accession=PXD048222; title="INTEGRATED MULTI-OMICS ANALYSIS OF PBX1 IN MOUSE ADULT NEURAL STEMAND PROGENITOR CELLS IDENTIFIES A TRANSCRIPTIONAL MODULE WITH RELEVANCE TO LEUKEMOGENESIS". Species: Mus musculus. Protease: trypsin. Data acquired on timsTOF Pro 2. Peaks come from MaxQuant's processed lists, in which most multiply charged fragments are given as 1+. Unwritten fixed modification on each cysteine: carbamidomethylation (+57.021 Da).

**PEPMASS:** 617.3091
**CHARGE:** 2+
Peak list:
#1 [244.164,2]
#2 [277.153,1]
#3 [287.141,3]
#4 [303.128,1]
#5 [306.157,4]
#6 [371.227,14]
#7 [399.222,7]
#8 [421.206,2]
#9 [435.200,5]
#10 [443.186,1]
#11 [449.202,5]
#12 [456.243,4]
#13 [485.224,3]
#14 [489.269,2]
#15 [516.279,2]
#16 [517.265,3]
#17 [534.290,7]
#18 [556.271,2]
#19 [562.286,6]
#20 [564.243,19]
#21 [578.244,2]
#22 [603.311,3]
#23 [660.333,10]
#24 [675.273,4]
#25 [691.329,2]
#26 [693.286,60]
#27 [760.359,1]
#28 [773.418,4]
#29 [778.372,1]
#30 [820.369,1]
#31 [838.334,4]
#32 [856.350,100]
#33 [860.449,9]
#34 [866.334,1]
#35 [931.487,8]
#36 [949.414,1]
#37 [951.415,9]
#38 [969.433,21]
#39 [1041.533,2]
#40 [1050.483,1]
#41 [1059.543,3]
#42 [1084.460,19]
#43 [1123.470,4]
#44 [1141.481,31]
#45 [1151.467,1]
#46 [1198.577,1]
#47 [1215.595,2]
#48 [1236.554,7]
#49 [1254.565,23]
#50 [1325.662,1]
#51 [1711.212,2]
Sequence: SSQASLGFPDPK, strong, 90%
Mods: none
Formula: C54H84N14O19
Calculated mass: 1232.6037 Da
Intensity explained: 12%
Precursor neutral mass: 1232.604 Da
Order not shown by the fragments: P9-D10, P11-K12
Fragment annotation:
  244.164 y2
  303.128 b3
  443.186 b5-H2O
  456.243 y4
  556.271 b6-H2O
  603.311 y5
  660.333 y6
  760.359 b8-H2O
  773.418 y7
  778.372 b8
  860.449 y8
  931.487 y9
  1041.533 y10-H2O
  1059.543 y10